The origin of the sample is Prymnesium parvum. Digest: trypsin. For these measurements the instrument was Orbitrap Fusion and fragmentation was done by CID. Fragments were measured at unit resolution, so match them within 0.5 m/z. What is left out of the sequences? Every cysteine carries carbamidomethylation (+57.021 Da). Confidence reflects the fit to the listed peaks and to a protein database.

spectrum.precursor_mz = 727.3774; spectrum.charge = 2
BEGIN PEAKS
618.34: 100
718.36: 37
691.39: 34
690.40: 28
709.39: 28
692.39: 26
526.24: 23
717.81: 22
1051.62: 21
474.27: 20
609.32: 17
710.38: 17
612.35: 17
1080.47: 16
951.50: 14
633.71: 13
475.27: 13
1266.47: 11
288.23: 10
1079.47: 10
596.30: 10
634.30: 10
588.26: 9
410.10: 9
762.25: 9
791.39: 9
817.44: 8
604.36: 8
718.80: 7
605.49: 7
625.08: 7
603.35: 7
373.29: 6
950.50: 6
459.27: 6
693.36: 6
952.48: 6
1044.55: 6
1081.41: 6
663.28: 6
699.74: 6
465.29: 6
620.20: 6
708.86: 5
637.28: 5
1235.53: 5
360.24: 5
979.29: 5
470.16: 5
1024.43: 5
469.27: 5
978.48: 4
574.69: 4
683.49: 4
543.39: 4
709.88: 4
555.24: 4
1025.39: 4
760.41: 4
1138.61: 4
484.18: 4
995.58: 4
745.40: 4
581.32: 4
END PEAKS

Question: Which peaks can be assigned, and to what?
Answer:
| m/z | ion |
|---|---|
| 360.24 | y4 |
| 459.27 | y5 |
| 596.30 | y6 |
| 709.39 | y7 |
| 1051.62 | y11 |
| 526.24 | y11++ |
| 1138.61 | y12 |
| 1235.53 | y13 |
| 618.34 | y13++ |
| 745.40 | b8 |
| 995.58 | b10 |
| 609.32 | y13-H2O++ |
| 288.23 | a3 |
| 718.36 | p-H2O++ |

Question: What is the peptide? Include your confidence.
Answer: FAPSPTGSLHVGGAR [almost certain, 99%]

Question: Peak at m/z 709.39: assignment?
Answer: m/z 709.39 is identified as y7, representing the last 7 residues (LHVGGAR), charge 1+.